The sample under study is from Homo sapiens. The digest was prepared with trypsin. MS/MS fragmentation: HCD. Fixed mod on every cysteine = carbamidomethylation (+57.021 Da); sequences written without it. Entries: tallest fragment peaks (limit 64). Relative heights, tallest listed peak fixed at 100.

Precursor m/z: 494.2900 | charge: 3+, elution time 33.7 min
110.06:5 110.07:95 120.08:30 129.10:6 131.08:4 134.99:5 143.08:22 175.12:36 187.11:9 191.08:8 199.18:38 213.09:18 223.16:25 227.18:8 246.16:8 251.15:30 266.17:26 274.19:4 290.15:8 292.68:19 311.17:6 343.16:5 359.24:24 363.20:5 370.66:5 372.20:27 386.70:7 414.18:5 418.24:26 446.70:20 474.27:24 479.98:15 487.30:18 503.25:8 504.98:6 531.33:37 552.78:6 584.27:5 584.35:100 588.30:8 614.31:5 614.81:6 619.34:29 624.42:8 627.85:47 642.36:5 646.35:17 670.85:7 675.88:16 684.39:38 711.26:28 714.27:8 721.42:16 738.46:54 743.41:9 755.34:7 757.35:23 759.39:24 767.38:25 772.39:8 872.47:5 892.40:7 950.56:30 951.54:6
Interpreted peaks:
175.12: y1+
290.15: y2+
418.24: y3+
531.33: y4+
266.17: y4++
646.35: y5+
743.41: y6+
372.20: y6++
627.85: y11++
684.39: y12++
227.18: b2+
624.42: b6+
738.46: b7+
950.56: b9+
363.20: y6-H2O++
619.34: y11-NH3++
675.88: y12-NH3++
199.18: a2+
Peptide call: LLLRGANPDLKDR (very strong)
Modifications: none
Elemental formula: C64H113N21O19
Precursor mass error: -2.7 ppm
Bond coverage: 9 of 12
From protein: Cyclin-dependent kinase 4 inhibitor C (CDKN2C, P42773)
Measured neutral mass: 1479.848 Da
Residues whose order the peaks leave open: L3-A6